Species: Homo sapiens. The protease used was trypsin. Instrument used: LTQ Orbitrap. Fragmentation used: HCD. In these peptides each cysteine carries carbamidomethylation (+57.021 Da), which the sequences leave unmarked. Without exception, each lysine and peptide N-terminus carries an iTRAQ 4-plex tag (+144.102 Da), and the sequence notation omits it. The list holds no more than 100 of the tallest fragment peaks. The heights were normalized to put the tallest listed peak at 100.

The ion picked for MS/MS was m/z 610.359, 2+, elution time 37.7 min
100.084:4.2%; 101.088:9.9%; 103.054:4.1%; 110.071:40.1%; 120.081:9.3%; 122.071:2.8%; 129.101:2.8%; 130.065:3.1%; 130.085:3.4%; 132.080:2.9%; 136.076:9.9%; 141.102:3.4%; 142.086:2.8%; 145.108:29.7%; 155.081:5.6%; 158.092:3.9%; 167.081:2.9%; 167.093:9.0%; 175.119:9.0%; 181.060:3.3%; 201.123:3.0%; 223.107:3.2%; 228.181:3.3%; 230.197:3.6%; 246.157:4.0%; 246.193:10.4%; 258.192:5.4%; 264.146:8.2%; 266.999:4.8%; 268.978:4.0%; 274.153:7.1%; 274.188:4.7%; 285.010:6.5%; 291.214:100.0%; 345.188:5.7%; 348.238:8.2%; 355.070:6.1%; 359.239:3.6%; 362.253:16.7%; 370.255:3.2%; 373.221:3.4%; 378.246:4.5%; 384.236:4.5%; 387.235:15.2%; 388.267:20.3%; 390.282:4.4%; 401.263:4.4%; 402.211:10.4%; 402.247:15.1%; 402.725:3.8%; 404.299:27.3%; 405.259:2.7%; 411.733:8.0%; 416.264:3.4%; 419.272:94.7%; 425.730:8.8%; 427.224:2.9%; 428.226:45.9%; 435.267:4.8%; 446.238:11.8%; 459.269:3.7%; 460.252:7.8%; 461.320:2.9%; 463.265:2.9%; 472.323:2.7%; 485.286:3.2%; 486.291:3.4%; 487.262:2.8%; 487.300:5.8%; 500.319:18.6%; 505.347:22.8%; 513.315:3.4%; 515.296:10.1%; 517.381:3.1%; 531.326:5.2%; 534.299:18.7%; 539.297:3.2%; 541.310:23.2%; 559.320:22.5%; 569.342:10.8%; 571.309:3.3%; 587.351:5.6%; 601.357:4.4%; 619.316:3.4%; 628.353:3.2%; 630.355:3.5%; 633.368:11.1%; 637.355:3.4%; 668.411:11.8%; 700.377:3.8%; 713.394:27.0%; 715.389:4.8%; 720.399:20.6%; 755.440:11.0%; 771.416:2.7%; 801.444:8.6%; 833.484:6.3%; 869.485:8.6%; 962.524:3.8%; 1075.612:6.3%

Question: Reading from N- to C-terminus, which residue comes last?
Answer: K = lysine.

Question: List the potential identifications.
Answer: LELSVDGAK
Estimated confidence: 99%
Also possible: none close

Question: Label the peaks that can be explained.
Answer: {"291.214": "y1", "419.272": "y3", "145.108": "whole tag", "720.399": "y6", "534.299": "y4", "500.319": "b3", "362.253": "y2", "387.235": "b2", "402.247": "y3-NH3", "668.411": "b5-H2O", "633.368": "y5", "569.342": "b4-H2O", "801.444": "b6", "833.484": "y7", "587.351": "b4", "258.192": "b1", "274.188": "y1-NH3", "401.263": "y3-H2O", "601.357": "precursor-H2O 2+", "962.524": "y8", "359.239": "a2", "230.197": "a1", "472.323": "a3"}

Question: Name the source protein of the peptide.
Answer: Complement C4-A (C4A, P0C0L4), residues 571 to 579; number of other genes with the same peptide: 1.

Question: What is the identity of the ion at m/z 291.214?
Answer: The ion at m/z 291.214 is y1, corresponding to the last residue (K), charge 1+.